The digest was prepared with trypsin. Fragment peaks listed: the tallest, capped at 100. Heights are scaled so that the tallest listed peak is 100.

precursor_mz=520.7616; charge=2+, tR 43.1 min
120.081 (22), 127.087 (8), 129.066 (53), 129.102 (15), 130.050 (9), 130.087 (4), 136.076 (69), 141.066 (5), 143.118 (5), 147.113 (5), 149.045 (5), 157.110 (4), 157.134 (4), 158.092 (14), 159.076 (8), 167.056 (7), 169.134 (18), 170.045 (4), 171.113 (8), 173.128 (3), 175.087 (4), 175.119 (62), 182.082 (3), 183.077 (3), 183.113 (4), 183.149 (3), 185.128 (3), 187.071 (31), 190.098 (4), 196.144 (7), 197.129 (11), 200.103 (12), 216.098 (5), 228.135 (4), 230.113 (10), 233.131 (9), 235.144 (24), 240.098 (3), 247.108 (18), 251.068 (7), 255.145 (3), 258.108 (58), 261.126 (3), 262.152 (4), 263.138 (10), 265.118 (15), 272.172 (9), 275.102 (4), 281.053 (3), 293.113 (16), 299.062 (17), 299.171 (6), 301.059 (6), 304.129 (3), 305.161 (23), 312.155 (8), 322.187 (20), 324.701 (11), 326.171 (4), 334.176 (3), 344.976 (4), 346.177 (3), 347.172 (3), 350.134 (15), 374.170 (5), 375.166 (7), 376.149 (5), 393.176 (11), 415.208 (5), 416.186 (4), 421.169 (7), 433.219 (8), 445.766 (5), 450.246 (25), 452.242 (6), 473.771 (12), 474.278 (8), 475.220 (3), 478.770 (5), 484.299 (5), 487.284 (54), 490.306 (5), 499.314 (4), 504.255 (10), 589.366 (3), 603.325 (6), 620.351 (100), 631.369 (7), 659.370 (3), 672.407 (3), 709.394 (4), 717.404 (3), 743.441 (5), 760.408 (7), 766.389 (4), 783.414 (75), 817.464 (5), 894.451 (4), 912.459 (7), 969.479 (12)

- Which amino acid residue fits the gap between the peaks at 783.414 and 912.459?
  A difference of 129.045 is observed; it matches glutamate (E), residue mass 129.043.

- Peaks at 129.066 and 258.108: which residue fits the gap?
  Subtraction gives 129.042, which matches the residue mass of glutamate (E) (129.043).

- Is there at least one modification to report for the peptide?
  No modification to report.

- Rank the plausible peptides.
  1. AGEYVAQFR: very high

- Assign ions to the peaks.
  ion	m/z
immonium F	120.081
b2	129.066
immonium Y	136.076
internal-VA-CO	143.118
y1-H2O	157.110
y1-NH3	158.092
internal-GE-CO	159.076
internal-VA	171.113
y1	175.119
internal-GE	187.071
internal-AQ	200.103
a3	230.113
internal-YV-CO	235.144
b3-H2O	240.098
b3	258.108
internal-YV	263.138
internal-EY-CO	265.118
internal-EY-H2O	275.102
internal-EY	293.113
internal-VAQ	299.171
y2-NH3	305.161
y2	322.187
internal-YVA	334.176
internal-AQF	347.172
internal-GEY	350.134
a4	393.176
b4	421.169
y3-NH3	433.219
y3	450.246
y4-NH3	504.255
y5-NH3	603.325
y5	620.351
y6-NH3	766.389
y6	783.414
y7-H2O	894.451
y7	912.459
y8	969.479